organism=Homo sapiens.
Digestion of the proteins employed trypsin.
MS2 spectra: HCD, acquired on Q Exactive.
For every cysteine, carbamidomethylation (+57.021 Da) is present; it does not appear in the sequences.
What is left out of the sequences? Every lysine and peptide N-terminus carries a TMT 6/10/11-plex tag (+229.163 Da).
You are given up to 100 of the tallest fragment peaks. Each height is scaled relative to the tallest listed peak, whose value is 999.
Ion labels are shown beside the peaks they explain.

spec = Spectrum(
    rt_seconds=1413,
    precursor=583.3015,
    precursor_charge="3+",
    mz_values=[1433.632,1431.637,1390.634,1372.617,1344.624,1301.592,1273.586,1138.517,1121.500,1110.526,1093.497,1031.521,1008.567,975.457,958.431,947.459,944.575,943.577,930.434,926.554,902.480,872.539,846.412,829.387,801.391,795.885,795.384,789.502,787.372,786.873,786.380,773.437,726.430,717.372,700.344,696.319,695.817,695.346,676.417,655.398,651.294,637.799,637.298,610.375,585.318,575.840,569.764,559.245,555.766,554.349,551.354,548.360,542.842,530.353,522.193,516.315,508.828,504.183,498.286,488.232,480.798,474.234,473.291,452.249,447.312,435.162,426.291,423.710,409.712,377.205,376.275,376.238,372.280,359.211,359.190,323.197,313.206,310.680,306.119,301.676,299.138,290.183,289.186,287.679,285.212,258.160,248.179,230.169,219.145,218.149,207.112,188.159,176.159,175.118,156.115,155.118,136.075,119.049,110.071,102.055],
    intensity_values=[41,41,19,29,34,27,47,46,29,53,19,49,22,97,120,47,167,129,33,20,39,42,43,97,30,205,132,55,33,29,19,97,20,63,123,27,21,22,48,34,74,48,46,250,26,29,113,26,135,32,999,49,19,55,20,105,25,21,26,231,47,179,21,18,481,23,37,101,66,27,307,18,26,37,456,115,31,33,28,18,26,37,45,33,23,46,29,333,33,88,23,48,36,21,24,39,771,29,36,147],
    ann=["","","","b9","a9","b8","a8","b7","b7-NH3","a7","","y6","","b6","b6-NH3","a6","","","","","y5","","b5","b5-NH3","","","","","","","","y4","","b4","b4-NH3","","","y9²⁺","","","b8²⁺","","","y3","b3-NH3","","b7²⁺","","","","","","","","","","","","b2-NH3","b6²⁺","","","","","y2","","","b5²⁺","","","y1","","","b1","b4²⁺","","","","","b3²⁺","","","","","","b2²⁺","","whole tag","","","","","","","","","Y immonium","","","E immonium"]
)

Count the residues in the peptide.
Residue count: 10.

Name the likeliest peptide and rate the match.
ERSDEEYYAK (0.99)

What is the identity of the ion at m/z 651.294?
m/z: 651.294 | Ion: b8²⁺ | Description: the first 8 residues (ERSDEEYY), charge 2+

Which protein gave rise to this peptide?
Transforming growth factor beta-2 proprotein (TGFB2, P61812), residues 92 to 101.

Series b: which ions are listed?
b1, b2, b3, b4, b5, b6, b7, b8 and b9.